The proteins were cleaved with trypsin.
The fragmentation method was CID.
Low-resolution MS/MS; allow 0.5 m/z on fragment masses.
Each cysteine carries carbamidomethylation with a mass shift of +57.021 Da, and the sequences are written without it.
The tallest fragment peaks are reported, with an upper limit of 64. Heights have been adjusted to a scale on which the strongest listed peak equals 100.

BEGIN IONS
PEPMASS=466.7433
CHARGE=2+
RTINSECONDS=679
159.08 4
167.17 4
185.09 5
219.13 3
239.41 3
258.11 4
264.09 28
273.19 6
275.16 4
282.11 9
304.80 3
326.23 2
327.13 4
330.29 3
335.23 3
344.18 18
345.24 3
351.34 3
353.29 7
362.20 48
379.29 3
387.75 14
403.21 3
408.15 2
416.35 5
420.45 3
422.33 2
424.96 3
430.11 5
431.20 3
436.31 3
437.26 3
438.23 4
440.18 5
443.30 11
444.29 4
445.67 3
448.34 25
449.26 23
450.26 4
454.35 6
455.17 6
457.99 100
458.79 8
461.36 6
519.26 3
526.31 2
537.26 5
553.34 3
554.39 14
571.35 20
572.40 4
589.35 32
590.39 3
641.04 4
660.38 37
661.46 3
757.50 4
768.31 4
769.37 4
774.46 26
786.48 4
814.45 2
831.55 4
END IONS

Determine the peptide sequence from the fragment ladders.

In neutral form, the 2+ precursor at m/z 466.7433 has a mass of 931.472 Da.

y ions in order from the C-terminus, measured from water plus a proton (19.018):
y2 275.16: +256.14 = tentatively K/Q + K/Q
y3 362.20: +87.04 = S
y4 461.36: +99.16 = V
y5 589.35: +127.99 = K/Q
y6 660.38: +71.03 = A
y7 774.46: +114.08 = N
y8 831.55: +57.09 = G
MH+ - last y ion: 100.93 = T

b ladder (N-terminus first), start = proton (1.007):
b2 159.08: +158.07 = perhaps A + S, or G + T (order unknown)
b3 273.19: +114.11 = N
b4 344.18: +70.99 = A
b6 571.35: +227.17 = perhaps A + R, or K/Q + V, or L/I + N (order unknown)
b8 786.48: +215.13 = perhaps K/Q + S, or N + T (order unknown)
Gap between the last b ion and the whole peptide (MH+, less water): 127.99 = K/Q

Across the two ladders, b 786.48 to the complement of y 275.16: 128.15 = K/Q

The matching sequence is TGNAQVSQK, which has a calculated mass of 931.472 Da. These steps cannot tell K from Q.

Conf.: almost certain
Fragment assignments: {"b2": 159.08, "b3": 273.19, "y2": 275.16, "b4-H2O": 326.23, "b4-NH3": 327.13, "b4": 344.18, "y3": 362.20, "y7++": 387.75, "y4-H2O": 443.30, "b5-NH3": 455.17, "precursor-H2O++": 457.99, "y4": 461.36, "b6-H2O": 553.34, "b6-NH3": 554.39, "b6": 571.35, "y5": 589.35, "y5 isotope": 590.39, "y6": 660.38, "y6 isotope": 661.46, "b8-H2O": 768.31, "b8-NH3": 769.37, "y7": 774.46, "b8": 786.48, "y8-NH3": 814.45, "y8": 831.55}